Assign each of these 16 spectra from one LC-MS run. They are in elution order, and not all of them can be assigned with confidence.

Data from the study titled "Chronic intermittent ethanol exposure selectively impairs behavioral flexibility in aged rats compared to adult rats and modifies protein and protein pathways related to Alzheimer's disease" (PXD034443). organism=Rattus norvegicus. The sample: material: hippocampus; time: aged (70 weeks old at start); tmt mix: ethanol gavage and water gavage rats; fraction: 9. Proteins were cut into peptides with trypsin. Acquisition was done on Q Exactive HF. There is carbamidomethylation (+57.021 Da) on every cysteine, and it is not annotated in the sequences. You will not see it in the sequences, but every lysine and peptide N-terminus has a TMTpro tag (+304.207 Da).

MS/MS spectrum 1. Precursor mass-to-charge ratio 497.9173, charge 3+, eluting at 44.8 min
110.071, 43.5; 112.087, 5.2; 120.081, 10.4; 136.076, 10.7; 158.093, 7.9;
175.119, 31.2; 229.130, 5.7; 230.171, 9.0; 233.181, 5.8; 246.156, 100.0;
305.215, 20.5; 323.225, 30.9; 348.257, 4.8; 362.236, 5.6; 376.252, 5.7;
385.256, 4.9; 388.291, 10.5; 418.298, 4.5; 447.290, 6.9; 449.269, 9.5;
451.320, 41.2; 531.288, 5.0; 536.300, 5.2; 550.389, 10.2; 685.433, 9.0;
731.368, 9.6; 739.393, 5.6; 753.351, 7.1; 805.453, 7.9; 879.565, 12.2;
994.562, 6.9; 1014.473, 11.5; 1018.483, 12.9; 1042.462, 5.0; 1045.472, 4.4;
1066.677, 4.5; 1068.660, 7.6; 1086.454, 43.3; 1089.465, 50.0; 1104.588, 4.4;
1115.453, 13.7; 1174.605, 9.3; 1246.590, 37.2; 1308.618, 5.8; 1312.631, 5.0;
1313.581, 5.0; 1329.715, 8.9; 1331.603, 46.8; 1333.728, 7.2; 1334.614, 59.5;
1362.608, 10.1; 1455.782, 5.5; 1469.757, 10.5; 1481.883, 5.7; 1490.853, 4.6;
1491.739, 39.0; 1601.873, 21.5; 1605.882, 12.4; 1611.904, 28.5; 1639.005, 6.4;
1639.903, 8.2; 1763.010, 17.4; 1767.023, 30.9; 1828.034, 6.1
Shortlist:
- AAYEAELGDAR plus a sodium ion in place of a proton (+21.982 Da), site not determined: fairly high
What each peak is:
Imm-R-NH3: 112.087
Imm-Y: 136.076
y1-NH3: 158.093
y1: 175.119
y2-NH3: 229.130
y2: 246.156
cleaved tag: 305.215
a1: 348.257
b1: 376.252
b2: 447.290
y5: 531.288
b4: 739.393
y7: 753.351
b9: 1246.590
prec: 1491.739

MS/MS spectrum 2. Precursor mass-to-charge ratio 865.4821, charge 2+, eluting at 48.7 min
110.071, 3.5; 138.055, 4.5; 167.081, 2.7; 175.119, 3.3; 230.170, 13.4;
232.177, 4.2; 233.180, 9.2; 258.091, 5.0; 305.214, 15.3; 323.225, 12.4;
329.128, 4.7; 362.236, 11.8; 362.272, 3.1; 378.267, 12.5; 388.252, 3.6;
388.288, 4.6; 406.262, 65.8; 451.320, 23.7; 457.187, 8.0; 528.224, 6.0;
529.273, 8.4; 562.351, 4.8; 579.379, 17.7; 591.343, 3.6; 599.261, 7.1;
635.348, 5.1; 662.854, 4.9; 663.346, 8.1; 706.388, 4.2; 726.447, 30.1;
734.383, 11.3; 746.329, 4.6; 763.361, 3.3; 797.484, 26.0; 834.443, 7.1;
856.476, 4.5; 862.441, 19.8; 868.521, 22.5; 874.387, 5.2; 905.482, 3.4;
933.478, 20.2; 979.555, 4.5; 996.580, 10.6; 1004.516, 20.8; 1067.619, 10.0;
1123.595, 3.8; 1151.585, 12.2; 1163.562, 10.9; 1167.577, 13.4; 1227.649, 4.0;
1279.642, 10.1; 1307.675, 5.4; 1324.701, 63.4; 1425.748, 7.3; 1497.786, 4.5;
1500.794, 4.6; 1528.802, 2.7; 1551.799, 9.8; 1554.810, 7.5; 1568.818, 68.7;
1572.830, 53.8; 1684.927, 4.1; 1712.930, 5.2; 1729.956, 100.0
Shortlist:
- TPCAQAAFQK: high
What each peak is:
int. PC: 258.091
cleaved tag: 305.214
int. PCA: 329.128
a1: 378.267
b1: 406.262
y1: 451.320
int. PCAQ: 457.187
int. PCAQA: 528.224
y2-NH3: 562.351
y2: 579.379
int. PCAQAA: 599.261
a3: 635.348
y9(2+): 662.854
b3: 663.346
a4: 706.388
y3: 726.447
b4: 734.383
y4: 797.484
a5: 834.443
prec-H2O(2+): 856.476
b5: 862.441
y5: 868.521
a6: 905.482
b6: 933.478
y6-NH3: 979.555
y6: 996.580
b7: 1004.516
y7: 1067.619
a8: 1123.595
b8: 1151.585
y8: 1227.649
b9: 1279.642
y9-NH3: 1307.675
y9: 1324.701
prec: 1729.956

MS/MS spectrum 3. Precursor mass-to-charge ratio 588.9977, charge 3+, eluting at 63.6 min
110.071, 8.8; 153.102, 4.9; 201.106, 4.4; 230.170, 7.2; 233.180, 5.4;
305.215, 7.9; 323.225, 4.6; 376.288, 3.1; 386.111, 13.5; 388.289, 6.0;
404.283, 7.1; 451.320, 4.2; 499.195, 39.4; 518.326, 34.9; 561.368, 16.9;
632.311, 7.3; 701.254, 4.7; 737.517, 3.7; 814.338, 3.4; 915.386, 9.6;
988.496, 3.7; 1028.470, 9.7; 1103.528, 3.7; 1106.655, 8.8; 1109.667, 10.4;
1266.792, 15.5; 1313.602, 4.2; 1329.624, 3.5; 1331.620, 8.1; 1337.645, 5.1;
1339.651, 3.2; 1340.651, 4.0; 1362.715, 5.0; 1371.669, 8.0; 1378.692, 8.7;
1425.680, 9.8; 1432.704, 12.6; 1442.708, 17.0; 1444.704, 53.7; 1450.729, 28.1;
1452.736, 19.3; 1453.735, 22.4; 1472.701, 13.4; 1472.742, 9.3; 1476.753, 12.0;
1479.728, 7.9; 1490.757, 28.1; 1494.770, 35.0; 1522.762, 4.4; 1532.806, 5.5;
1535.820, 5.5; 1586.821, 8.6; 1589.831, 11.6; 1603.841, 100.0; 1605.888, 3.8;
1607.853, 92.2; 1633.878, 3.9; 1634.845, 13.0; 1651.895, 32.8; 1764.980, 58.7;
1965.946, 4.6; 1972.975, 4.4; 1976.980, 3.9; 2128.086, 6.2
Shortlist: no reliable match

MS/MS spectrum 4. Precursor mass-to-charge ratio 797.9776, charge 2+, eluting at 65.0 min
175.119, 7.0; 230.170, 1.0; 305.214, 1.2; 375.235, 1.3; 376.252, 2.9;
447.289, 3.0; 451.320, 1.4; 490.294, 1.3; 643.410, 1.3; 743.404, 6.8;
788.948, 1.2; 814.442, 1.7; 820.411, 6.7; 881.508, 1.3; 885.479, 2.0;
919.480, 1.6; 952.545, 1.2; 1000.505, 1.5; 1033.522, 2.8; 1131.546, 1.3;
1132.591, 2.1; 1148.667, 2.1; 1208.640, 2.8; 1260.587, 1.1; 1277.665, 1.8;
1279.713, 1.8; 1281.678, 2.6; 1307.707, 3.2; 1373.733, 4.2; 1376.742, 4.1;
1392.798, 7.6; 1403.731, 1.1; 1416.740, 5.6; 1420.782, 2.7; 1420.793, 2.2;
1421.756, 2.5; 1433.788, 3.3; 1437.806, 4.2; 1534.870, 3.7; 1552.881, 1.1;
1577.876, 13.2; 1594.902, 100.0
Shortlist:
- AAPVAGLMEK: medium
What each peak is:
cleaved tag: 305.214
b1: 376.252
b2: 447.289
y1: 451.320
b4: 643.410
y5: 881.508
y6: 952.545
y8: 1148.667

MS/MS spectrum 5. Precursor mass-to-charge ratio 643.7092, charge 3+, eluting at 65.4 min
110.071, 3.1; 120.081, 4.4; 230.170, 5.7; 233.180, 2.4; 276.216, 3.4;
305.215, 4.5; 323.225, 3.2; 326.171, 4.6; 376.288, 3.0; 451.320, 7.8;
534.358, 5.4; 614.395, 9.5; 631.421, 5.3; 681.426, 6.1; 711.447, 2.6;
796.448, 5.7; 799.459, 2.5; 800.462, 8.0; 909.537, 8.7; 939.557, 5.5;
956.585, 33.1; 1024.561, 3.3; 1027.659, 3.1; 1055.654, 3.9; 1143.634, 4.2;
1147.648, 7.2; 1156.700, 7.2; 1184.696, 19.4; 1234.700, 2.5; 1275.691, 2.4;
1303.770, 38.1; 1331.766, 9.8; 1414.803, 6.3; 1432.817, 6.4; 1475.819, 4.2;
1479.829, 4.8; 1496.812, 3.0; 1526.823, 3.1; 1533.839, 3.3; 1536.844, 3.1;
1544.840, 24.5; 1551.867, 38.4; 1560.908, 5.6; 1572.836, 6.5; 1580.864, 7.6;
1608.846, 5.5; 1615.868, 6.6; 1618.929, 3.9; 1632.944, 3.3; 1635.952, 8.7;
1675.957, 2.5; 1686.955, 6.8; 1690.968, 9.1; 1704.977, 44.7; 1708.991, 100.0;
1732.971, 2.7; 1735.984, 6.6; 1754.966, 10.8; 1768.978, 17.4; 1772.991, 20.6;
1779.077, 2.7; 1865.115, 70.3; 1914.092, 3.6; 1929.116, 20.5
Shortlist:
- GLRPLDVEFM(ox)K: medium
What each peak is:
Imm-F: 120.081
cleaved tag: 305.215
y1: 451.320
y2-CH4SO: 534.358
b3-NH3: 614.395
b3: 631.421
y3-CH4SO: 681.426
b4-NH3: 711.447
y5-CH4SO: 909.537
b6-NH3: 939.557
b6: 956.585
y6-CH4SO: 1024.561
a7: 1027.659
b7: 1055.654
a8: 1156.700
b8: 1184.696
y8-CH4SO: 1234.700
a9: 1303.770
b9: 1331.766
b10-CH4SO: 1414.803
prec: 1929.116

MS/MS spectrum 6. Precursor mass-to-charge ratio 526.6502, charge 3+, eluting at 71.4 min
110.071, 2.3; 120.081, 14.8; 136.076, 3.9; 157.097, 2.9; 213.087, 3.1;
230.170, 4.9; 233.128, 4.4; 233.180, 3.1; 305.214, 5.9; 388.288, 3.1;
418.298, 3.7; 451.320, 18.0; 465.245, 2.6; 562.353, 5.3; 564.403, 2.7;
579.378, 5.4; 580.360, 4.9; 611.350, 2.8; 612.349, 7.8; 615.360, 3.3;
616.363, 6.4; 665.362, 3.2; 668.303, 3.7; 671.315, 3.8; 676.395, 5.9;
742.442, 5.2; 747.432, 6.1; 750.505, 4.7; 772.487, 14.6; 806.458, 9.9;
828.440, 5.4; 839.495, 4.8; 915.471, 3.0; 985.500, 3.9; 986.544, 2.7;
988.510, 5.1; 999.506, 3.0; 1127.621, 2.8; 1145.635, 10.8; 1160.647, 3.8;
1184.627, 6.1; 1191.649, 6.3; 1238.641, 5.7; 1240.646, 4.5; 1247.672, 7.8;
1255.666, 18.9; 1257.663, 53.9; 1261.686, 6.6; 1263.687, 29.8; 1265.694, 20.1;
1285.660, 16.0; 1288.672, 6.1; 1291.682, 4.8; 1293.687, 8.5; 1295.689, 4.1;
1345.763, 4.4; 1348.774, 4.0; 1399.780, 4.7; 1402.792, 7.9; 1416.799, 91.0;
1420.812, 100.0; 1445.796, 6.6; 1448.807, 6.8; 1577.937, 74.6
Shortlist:
- LSSVDSVLK plus a sodium ion in place of a proton (+21.982 Da), site not determined: low
What each peak is:
cleaved tag: 305.214
b1: 418.298
y1: 451.320
y2: 564.403
y4: 750.505
b5: 828.440
b6: 915.471
b8: 1127.621
y8: 1160.647
prec: 1577.937

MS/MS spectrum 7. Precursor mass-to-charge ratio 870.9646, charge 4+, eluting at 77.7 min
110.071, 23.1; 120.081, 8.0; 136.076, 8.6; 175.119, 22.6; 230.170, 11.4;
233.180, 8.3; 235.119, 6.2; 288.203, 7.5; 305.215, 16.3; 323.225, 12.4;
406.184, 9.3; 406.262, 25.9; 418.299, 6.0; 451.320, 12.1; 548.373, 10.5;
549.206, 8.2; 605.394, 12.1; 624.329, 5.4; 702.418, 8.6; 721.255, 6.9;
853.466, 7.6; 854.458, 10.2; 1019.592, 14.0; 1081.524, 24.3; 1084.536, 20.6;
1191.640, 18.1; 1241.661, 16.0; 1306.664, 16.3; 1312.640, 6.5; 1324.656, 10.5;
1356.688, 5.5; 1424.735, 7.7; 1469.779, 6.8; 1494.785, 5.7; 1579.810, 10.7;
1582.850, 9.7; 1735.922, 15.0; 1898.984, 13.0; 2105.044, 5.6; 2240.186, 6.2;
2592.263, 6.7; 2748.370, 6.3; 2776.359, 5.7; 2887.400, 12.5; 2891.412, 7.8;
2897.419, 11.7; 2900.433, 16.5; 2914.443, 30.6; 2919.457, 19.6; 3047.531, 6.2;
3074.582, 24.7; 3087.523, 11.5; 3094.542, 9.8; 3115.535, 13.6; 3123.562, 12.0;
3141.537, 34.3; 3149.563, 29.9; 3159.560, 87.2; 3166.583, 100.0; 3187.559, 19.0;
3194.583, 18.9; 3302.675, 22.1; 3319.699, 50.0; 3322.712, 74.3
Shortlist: unidentified

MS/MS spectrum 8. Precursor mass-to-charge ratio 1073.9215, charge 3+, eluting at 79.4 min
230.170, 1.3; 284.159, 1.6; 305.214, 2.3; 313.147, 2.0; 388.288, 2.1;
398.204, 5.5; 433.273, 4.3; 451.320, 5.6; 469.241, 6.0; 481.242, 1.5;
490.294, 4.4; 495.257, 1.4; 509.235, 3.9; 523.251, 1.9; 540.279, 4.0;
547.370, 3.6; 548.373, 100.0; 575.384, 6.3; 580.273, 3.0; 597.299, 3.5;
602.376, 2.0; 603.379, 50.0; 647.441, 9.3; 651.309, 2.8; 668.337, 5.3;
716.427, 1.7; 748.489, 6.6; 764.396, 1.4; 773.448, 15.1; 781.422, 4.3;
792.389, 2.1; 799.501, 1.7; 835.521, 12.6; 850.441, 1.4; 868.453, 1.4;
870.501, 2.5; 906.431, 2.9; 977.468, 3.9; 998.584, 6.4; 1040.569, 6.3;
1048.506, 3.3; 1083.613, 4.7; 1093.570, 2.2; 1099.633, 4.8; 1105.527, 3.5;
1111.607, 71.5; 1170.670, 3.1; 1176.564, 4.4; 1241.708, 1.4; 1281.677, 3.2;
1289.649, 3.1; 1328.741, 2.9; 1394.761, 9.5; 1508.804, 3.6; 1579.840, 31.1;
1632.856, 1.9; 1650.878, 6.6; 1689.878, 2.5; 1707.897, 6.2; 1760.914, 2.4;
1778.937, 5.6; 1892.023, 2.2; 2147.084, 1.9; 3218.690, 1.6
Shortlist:
- QGLP(ox)GPP(ox)GAP(ox)GLNAAGAISAATYSTVPK: medium
What each peak is:
int. GLP(ox): 284.159
cleaved tag: 305.214
int. P(ox)GLN: 398.204
b1: 433.273
y1: 451.320
int. P(ox)GLNA: 469.241
b2: 490.294
int. P(ox)GPP(ox)GA: 509.235
int. P(ox)GLNAA: 540.279
y2: 548.373
a3: 575.384
b3: 603.379
y3: 647.441
b4: 716.427
y4: 748.489
b5: 773.448
y5: 835.521
b6: 870.501
y6: 998.584
b8: 1040.569
a9: 1083.613
y7: 1099.633
b9: 1111.607
y8: 1170.670
y9: 1241.708
b11: 1281.677
y10: 1328.741
b12: 1394.761
b13: 1508.804
b14: 1579.840
b15-H2O: 1632.856
b15: 1650.878
b16-H2O: 1689.878
b16: 1707.897
b17-H2O: 1760.914
b17: 1778.937
b18: 1892.023

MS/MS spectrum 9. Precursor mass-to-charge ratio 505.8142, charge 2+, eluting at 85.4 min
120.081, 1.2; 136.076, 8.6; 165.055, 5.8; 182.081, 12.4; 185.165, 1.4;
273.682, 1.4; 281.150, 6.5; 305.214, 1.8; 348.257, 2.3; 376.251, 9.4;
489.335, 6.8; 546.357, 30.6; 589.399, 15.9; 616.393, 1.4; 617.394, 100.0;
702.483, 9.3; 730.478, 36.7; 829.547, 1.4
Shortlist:
- ALGAIVY: high
What each peak is:
Imm-Y: 136.076
y1: 182.081
y2: 281.150
cleaved tag: 305.214
a1: 348.257
b1: 376.251
b2: 489.335
b3: 546.357
a4: 589.399
b4: 617.394
a5: 702.483
b5: 730.478
b6: 829.547

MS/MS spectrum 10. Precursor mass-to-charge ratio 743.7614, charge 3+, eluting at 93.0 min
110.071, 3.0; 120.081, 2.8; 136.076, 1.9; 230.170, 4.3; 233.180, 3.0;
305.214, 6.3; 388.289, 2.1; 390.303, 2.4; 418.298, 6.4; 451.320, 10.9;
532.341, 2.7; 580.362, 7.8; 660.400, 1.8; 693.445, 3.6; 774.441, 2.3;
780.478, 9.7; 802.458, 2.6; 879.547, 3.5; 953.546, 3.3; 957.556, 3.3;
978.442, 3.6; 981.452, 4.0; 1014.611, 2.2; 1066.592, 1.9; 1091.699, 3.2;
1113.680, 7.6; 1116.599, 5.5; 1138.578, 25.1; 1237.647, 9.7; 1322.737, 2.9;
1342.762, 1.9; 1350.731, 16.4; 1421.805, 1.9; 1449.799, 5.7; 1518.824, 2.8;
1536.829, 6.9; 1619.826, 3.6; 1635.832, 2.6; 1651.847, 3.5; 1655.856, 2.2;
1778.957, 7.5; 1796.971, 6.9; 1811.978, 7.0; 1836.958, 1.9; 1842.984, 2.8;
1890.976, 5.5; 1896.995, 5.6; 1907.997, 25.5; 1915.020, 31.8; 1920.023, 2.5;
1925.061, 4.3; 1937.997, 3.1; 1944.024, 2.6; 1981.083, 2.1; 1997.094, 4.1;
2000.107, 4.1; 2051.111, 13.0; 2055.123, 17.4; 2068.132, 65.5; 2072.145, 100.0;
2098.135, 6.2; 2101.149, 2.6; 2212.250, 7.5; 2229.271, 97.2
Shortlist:
- LNQNLNDVLVSLEK + a sodium ion in place of a proton (+21.982 Da) (site open): fairly high
What each peak is:
cleaved tag: 305.214
a1: 390.303
b1: 418.298
y1: 451.320
b2: 532.341
y2: 580.362
b3: 660.400
y3: 693.445
b4: 774.441
y4: 780.478
y5: 879.547
y7: 1091.699
b7: 1138.578
b8: 1237.647
a9: 1322.737
y9: 1342.762
b9: 1350.731
a10: 1421.805
b10: 1449.799
b11-H2O: 1518.824
b11: 1536.829
b13: 1778.957
y13: 1811.978
prec: 2229.271

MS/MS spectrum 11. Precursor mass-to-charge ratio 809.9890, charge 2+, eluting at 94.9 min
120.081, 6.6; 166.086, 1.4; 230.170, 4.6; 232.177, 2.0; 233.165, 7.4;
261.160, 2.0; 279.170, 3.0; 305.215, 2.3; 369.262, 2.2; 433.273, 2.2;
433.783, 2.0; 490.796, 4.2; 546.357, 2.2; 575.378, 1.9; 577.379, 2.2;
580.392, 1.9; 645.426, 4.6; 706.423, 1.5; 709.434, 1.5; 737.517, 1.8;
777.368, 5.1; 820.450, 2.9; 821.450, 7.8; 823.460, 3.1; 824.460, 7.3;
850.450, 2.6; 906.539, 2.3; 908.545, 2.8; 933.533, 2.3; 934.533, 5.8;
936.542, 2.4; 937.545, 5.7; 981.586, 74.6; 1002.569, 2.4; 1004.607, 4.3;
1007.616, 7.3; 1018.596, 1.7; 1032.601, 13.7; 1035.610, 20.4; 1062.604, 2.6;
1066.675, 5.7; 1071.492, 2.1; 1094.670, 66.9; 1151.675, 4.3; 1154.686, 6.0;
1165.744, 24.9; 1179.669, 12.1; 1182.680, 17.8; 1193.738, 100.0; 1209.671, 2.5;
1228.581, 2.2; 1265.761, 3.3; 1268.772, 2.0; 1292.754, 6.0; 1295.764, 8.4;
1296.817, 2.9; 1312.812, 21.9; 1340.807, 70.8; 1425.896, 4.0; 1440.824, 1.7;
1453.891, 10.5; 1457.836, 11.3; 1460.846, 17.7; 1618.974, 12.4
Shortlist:
- KEDLVFIF: high
What each peak is:
Imm-F: 120.081
y1: 166.086
y2-H2O: 261.160
y2: 279.170
cleaved tag: 305.215
b1: 737.517
b3: 981.586
a4: 1066.675
b4: 1094.670
a5: 1165.744
b5: 1193.738
a6: 1312.812
b6: 1340.807
a7: 1425.896
b7: 1453.891
prec: 1618.974

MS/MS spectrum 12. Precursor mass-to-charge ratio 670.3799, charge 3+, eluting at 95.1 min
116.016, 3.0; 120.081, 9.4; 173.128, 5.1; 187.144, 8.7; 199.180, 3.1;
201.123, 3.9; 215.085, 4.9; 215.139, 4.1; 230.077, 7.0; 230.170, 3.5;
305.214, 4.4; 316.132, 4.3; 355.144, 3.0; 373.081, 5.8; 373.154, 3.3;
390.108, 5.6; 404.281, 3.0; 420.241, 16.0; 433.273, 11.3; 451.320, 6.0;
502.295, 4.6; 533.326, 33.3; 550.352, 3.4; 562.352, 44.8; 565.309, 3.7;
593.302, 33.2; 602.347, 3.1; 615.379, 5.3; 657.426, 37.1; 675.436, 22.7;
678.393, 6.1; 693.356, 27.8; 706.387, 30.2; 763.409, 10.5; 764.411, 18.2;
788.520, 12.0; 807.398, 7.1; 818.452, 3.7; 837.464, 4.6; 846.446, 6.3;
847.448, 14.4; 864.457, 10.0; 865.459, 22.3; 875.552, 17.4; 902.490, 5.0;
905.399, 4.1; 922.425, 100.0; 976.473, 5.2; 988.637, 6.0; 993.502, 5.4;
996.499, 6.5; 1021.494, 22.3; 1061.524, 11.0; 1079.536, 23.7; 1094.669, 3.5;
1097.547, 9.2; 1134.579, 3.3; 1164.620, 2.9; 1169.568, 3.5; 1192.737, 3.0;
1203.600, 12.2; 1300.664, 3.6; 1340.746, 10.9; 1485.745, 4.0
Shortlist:
- DICNDVLSLLE(-h2o)K: fairly high
What each peak is:
int. LS-CO: 173.128
int. LS: 201.123
int. ND: 230.077
cleaved tag: 305.214
int. CND: 390.108
b1: 420.241
y1: 451.320
b2: 533.326
y2: 562.352
y3-H2O: 657.426
y3: 675.436
b3: 693.356
y4: 788.520
b4: 807.398
y5: 875.552
b5-NH3: 905.399
b5: 922.425
y6: 988.637
a6: 993.502
b6: 1021.494
b7: 1134.579
b8-H2O: 1203.600

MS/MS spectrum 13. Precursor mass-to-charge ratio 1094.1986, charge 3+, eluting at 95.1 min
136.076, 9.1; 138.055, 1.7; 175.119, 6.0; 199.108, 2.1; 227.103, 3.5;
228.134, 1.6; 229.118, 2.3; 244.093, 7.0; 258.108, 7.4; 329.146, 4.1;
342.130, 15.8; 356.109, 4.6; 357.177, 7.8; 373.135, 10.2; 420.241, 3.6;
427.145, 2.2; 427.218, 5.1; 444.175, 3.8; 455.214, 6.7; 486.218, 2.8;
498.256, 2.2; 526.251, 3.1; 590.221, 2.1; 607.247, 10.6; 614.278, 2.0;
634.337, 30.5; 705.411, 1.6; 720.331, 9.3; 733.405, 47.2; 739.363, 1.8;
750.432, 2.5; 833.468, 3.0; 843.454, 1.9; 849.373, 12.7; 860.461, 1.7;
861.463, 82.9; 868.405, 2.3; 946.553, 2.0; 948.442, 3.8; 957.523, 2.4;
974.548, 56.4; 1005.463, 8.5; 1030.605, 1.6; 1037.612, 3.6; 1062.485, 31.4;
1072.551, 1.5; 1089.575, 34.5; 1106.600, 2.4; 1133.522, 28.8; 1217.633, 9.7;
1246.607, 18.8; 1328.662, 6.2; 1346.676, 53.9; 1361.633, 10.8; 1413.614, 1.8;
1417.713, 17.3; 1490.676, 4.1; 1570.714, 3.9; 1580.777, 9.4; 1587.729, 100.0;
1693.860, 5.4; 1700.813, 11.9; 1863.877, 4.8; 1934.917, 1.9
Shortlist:
- DVDVQIDQEAYLPEDIAGGVEIYN(-nh3)GDR: medium
What each peak is:
Imm-Y: 136.076
y1: 175.119
int. PE-CO: 199.108
int. PE: 227.103
int. VQ: 228.134
int. ID: 229.118
int. DQ: 244.093
int. QE: 258.108
int. QEA: 329.146
int. PED: 342.130
int. QID: 357.177
int. DQE: 373.135
b1: 420.241
int. DQEA: 444.175
int. LPED: 455.214
int. IDQE: 486.218
int. PEDIA: 526.251
y5-NH3: 590.221
y5: 607.247
b3: 634.337
a4: 705.411
y6: 720.331
b4: 733.405
a5: 833.468
b5-H2O: 843.454
y7: 849.373
b5: 861.463
a6: 946.553
y8: 948.442
b6-NH3: 957.523
b6: 974.548
y9: 1005.463
y10: 1062.485
b7-NH3: 1072.551
b7: 1089.575
y11: 1133.522
b8: 1217.633
y12: 1246.607
b9-H2O: 1328.662
b9: 1346.676
y13: 1361.633
b10: 1417.713
y14: 1490.676
y15-NH3: 1570.714
b11: 1580.777
y15: 1587.729
b12: 1693.860
y16: 1700.813
y17: 1863.877
y18: 1934.917

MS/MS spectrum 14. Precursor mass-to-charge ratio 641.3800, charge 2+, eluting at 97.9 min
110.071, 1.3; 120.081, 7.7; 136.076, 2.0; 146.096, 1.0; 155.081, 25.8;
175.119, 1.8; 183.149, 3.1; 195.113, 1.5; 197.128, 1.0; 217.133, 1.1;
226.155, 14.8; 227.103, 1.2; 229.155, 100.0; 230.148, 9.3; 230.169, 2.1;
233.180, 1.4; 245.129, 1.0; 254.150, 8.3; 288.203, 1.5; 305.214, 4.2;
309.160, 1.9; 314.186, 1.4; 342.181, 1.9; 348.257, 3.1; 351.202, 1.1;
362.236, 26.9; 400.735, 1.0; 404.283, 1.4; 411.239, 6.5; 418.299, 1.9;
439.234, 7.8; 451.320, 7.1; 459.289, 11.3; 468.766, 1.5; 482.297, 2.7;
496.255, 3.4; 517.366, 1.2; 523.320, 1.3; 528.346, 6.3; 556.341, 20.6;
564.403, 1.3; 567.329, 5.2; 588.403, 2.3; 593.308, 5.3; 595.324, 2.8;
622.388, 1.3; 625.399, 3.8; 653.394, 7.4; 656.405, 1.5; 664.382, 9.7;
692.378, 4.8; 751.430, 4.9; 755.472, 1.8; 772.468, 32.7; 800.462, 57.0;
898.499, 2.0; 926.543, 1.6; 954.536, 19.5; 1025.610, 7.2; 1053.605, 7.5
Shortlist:
- GPPPFPGVPL: high
What each peak is:
Imm-F: 120.081
int. PG: 155.081
int. PP: 195.113
int. VP: 197.128
int. PF-CO: 217.133
y2: 229.155
int. PF: 245.129
int. PGV: 254.150
cleaved tag: 305.214
int. PPF: 342.181
int. PGVP: 351.202
b1: 362.236
int. PPPF: 439.234
b2: 459.289
y5: 482.297
int. PPFPG: 496.255
a3: 528.346
b3: 556.341
int. PPPFPG: 593.308
int. PPFPGV: 595.324
a4: 625.399
b4: 653.394
a5: 772.468
b5: 800.462
a7: 926.543
b7: 954.536
a8: 1025.610
b8: 1053.605

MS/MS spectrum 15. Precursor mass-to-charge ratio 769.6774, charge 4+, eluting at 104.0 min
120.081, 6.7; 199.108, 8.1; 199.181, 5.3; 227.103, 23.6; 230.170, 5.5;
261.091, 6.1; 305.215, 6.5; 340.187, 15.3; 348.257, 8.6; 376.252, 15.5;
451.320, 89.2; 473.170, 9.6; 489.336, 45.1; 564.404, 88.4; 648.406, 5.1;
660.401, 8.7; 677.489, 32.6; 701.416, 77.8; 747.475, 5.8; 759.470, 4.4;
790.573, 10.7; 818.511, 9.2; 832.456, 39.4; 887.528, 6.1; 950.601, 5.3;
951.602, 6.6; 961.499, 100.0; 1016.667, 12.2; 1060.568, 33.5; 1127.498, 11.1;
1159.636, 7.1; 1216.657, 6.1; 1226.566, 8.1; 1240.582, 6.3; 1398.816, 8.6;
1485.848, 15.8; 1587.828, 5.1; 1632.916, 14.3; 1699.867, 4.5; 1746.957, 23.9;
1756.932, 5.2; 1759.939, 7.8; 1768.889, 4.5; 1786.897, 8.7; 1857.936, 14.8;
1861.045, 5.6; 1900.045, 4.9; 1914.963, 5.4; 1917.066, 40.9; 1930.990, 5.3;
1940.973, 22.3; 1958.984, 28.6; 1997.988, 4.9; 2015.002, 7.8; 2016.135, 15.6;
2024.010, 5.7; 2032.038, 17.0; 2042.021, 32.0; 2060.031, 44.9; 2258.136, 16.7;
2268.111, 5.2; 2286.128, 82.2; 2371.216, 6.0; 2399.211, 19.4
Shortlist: no reliable match

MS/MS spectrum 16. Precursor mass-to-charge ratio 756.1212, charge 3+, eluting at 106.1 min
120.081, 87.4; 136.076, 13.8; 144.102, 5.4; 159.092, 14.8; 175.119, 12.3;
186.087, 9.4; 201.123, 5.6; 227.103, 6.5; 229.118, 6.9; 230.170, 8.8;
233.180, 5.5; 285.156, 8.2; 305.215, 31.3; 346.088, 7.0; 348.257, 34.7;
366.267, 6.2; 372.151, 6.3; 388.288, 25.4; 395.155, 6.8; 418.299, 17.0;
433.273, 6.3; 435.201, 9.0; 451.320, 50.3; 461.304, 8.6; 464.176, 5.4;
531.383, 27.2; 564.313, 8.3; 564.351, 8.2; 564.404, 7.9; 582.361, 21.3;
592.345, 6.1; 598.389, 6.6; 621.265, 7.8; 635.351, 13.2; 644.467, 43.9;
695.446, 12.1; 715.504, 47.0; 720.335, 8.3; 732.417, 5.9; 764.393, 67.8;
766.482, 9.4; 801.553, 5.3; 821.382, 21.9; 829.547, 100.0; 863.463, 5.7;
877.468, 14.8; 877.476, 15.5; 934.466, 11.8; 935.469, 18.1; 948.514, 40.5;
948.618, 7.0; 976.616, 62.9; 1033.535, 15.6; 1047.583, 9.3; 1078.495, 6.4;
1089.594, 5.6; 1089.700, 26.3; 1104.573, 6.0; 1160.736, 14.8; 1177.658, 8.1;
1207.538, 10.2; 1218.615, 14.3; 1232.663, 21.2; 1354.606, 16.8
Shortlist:
- ILLANFLAQT(-h2o)EALMK: low
- ILLANFLAQTE(-h2o)ALMK: very low
What each peak is (best match):
Imm-F: 120.081
int. AN: 186.087
cleaved tag: 305.215
b1: 418.299
y1: 451.320
b2: 531.383
y2-H2O: 564.351
y2: 582.361
b3: 644.467
y3: 695.446
b4: 715.504
y4: 766.482
a5: 801.553
b5: 829.547
a6: 948.618
b6: 976.616
y7-NH3: 1089.594
b7: 1089.700
b8: 1160.736
y8: 1177.658